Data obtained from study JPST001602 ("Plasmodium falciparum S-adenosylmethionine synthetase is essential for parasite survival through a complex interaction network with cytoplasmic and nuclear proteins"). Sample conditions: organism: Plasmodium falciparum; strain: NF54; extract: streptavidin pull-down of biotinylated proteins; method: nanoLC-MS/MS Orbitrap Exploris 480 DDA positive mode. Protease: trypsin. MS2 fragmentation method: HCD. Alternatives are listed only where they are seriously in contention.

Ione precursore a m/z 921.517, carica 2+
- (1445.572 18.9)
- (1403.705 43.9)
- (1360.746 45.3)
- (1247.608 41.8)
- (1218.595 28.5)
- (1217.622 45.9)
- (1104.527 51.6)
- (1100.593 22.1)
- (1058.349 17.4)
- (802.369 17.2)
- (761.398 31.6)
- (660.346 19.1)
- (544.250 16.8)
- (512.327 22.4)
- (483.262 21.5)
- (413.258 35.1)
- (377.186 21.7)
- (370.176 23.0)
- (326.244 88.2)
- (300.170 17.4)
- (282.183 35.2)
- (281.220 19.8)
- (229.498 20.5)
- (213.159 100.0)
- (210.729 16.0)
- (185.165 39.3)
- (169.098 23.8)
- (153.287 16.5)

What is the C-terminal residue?
Lysine, symbol K.

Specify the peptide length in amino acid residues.
Residues: 15.

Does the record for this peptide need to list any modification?
No.

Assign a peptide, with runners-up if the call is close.
1. IVILWIEDVTNNVWK (prob. 99%)

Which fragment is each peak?
185.17: a2
213.16: b2
300.17: LW internal
326.24: b3
413.26: ILW internal
512.33: VILW internal
544.25: y9-NH3++
660.35: y5
761.40: y6
1104.53: y9
1217.62: y10
1403.71: y11

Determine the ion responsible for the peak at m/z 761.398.
m/z 761.398 is due to y6, that is, the last 6 residues (TNNVWK), charge 1+.

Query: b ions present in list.
b2 and b3.